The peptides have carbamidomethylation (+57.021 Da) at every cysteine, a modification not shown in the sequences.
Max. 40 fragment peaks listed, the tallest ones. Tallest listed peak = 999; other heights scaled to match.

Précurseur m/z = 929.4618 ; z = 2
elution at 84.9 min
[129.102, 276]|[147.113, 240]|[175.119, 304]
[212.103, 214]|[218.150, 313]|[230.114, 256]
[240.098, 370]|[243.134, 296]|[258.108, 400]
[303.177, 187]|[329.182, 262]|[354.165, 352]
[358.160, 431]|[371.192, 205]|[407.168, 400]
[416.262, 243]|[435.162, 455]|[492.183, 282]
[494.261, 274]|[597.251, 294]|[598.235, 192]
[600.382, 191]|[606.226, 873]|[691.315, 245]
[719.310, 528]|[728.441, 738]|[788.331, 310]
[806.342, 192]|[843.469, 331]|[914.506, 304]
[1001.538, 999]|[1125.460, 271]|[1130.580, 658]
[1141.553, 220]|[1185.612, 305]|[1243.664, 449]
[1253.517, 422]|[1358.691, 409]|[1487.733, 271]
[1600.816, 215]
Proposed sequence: QELEDLESADQALLQR 0.99
Molecular formula: C77H128N22O31; Calculated mass: 1856.9116 Da; Error: -1.4 ppm; Explained intensity: 57%; Backbone bonds with an ion: 13 of 15; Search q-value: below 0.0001
Peaks accounted for: 175.119 y1, 230.114 a2, 240.098 b2-H2O, 243.134 int EL, 258.108 b2, 303.177 y2, 354.165 b3-NH3, 358.160 int LED, 371.192 b3, 416.262 y3, 597.251 b5-H2O, 598.235 b5-NH3, 600.382 y5, 728.441 y6, 843.469 y7, 914.506 y8, 1001.538 y9, 1130.580 y10, 1243.664 y11, 1358.691 y12, 1487.733 y13, 1600.816 y14

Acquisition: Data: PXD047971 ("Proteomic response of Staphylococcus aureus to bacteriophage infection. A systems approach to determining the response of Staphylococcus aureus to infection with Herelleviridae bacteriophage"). organism=Staphylococcus aureus. Sample conditions: strain: SA191REV (sequence type 239); material: cells; medium: LB. Proteins were digested with trypsin. Data acquired on Q Exactive HF.